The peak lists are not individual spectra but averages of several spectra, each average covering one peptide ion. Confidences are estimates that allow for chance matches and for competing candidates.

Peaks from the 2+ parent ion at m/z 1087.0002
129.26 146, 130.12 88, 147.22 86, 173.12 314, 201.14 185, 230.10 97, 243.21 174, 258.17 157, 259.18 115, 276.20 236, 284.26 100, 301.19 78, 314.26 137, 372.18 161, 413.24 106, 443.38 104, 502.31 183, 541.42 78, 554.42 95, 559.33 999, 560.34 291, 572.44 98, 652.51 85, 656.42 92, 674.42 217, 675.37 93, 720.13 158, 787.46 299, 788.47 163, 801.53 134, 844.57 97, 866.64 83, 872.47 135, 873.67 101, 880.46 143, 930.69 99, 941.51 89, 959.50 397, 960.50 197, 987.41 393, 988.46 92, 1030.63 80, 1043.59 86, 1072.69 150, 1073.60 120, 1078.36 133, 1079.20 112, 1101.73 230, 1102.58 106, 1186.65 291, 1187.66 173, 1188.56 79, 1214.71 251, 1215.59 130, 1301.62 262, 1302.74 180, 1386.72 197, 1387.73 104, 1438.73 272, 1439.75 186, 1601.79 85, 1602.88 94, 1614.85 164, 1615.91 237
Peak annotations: y1 (147.22); y2 (276.20); y4 (502.31); y5 (559.33); y6 (674.42); y7 (787.46); y9 (959.50); y10 (1072.69); y11 (1186.65); y12 (1301.62); y13 (1438.73); y13++ (720.13); y14 (1601.79); y14++ (801.53); y16++ (930.69); y18++ (1043.59); b2 (201.14); b3 (314.26); b4 (443.38); b5 (572.44); b7 (872.47); b10 (1214.71); b12 (1386.72); b14 (1614.85); y1-H2O (129.26); y2-H2O (258.17); y5-H2O (541.42); y6-H2O (656.42); y9-H2O (941.51); b5-H2O (554.42); a2 (173.12); a7 (844.57); b8 or y17++ (987.41); parent-H2O++ (1078.36); y5 iso1 (560.34); y6 iso1 (675.37); y7 iso1 (788.47); y9 iso1 (960.50); y10 iso1 (1073.60); y11 iso1 (1187.66); b10 iso1 (1215.59); y12 iso1 (1302.74); b12 iso1 (1387.73); y13 iso1 (1439.75); y14 iso1 (1602.88)
Candidates, best first:
1. SILEEYHDNIGDLDGPEEK [almost certain]
Mods: none
Elemental formula: C93H141N23O37
Calculated mass: 2171.9859 Da
Matched intensity: 79%
Order not shown by the fragments: G11-D12, P16-E17

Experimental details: The sample material stems from Zea mays. The spectra were recorded with HCD fragmentation. The fragment scans are low resolution (about ±0.5 m/z).